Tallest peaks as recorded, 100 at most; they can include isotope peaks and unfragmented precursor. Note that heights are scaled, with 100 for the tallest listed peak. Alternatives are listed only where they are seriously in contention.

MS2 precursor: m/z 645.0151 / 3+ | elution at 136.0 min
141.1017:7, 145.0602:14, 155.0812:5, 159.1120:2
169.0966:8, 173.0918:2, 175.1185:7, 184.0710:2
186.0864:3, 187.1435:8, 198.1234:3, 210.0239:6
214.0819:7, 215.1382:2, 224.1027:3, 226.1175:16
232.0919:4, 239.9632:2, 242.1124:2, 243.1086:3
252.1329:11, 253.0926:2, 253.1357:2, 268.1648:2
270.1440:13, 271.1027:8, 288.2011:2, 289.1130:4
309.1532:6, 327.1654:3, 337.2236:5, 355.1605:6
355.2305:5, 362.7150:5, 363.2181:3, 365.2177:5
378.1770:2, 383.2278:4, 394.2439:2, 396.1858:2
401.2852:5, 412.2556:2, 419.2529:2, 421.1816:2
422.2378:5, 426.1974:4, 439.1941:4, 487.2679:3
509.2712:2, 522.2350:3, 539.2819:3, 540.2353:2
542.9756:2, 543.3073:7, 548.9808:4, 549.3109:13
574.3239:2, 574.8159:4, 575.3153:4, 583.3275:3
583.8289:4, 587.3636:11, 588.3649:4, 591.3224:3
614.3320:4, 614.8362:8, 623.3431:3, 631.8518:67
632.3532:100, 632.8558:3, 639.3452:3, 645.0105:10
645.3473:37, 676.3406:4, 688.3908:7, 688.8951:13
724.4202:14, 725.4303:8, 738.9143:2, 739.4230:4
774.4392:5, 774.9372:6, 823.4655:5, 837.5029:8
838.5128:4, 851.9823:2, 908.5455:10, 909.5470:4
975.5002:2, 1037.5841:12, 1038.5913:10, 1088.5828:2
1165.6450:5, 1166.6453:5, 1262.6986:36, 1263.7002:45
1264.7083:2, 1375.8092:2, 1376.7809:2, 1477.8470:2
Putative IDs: {"SGSGPATIPQEALHWLLR": "secure"}
Modifications: none
Theoretical neutral mass: 1932.0217 Da
Precursor mass error: +0.9 ppm
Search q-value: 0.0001
Fragment ions:
- 145.0602: b2
- 175.1185: y1
- 214.0819: b3-H2O
- 224.1027: SGP-H2O internal
- 226.1175: GPA internal
- 232.0919: b3
- 242.1124: SGP internal
- 252.1329: PAT-H2O internal
- 253.1357: PAT-H2O internal isotope
- 270.1440: PAT internal
- 271.1027: b4-H2O
- 288.2011: y2
- 289.1130: b4
- 327.1654: GPAT internal
- 355.1605: PQE internal
- 362.7150: y5^2
- 363.2181: y5^2 isotope
- 383.2278: PATI internal
- 401.2852: y3
- 419.2529: y6^2
- 426.1974: PQEA internal
- 439.1941: b6-H2O
- 539.2819: PQEAL internal
- 540.2353: b7-H2O
- 574.3239: y9-H2O^2
- 574.8159: y9-NH3^2
- 575.3153: y9-NH3^2 isotope
- 583.3275: y9^2
- 583.8289: y9^2 isotope
- 587.3636: y4
- 588.3649: y4 isotope
- 623.3431: y10-NH3^2
- 631.8518: y10^2
- 632.3532: y10^2 isotope
- 632.8558: y10^2 2nd isotope
- 639.3452: prec-NH3^3
- 645.0105: prec^3
- 676.3406: PQEALH internal
- 688.3908: y11^2
- 724.4202: y5
- 725.4303: y5 isotope
- 738.9143: y12^2
- 774.4392: y13^2
- 774.9372: y13^2 isotope
- 837.5029: y6
- 838.5128: y6 isotope
- 908.5455: y7
- 909.5470: y7 isotope
- 1037.5841: y8
- 1038.5913: y8 isotope
- 1165.6450: y9
- 1166.6453: y9 isotope
- 1262.6986: y10
- 1263.7002: y10 isotope
- 1264.7083: y10 2nd isotope

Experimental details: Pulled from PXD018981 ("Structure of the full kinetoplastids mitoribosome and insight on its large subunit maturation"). The study's record names Leishmania tarentolae and Trypanosoma cruzi cruzi. Proteins precipitated in cold ammonium acetate/methanol, digested with trypsin, analysed by nanoLC-MS/MS on a Q Exactive Plus with EASY-nanoLC 1000, label-free. Proteins were digested with trypsin.